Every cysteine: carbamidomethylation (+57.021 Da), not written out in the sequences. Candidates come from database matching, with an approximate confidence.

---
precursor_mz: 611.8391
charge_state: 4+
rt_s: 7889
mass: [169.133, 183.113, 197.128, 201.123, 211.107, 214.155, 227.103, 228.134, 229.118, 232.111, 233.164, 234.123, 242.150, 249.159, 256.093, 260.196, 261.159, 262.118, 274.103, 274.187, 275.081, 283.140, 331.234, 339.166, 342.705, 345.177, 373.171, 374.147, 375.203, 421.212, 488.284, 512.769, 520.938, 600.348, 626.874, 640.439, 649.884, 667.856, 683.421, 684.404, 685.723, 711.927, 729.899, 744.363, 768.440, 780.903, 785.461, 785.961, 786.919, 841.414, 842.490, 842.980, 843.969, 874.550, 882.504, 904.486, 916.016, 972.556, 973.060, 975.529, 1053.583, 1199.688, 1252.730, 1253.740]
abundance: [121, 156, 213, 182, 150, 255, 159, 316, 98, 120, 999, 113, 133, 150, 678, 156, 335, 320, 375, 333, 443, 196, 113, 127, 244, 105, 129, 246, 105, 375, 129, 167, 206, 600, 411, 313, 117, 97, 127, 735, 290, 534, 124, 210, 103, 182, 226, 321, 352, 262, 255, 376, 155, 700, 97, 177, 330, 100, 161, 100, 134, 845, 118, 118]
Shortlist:
  GSEVQIFNFGISYKPHPLVALK (99%)
Mods: none; Molecular formula: C116H178N28O30; Calculated mass: 2443.3264 Da; Explained intensity: 34%; Bond coverage: 13 of 21; Protein match: Uncharacterized protein aq_1259 (aq_1259, O67300); Residues: 390-411; Neutral mass: 2443.327 Da; Residues whose order the peaks leave open: G1-E3, S12-K14, P15-H16, P17-V19, L21-K22
Identified fragments:
m/z 256.093: b3-H2O
m/z 260.196: y2
m/z 274.103: b3
m/z 331.234: y3
m/z 345.177: a4
m/z 373.171: b4
m/z 375.203: int(IFN)
m/z 488.284: int(VQIF)
m/z 626.874: y11²⁺
m/z 640.439: y6
m/z 683.421: y12²⁺
m/z 711.927: y13²⁺
m/z 744.363: b7-NH3
m/z 785.461: y14²⁺
m/z 785.961: y14²⁺ iso1
m/z 842.490: y15²⁺
m/z 874.550: y8
m/z 916.016: y16²⁺
m/z 972.556: y17²⁺
m/z 973.060: y17²⁺ iso1
m/z 1252.730: y11
m/z 1253.740: y11 iso1

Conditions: This one is from Aquifex aeolicus. Sample details: strain: VF5; material: cells; medium: SME mineral medium with thiosulfate under H2/CO2; time: late exponential phase; extract: total protein extract (5% SDS), S-Trap digestion. The peptides result from digestion with trypsin. Fragmentation was carried out by HCD, with Q Exactive as the instrument.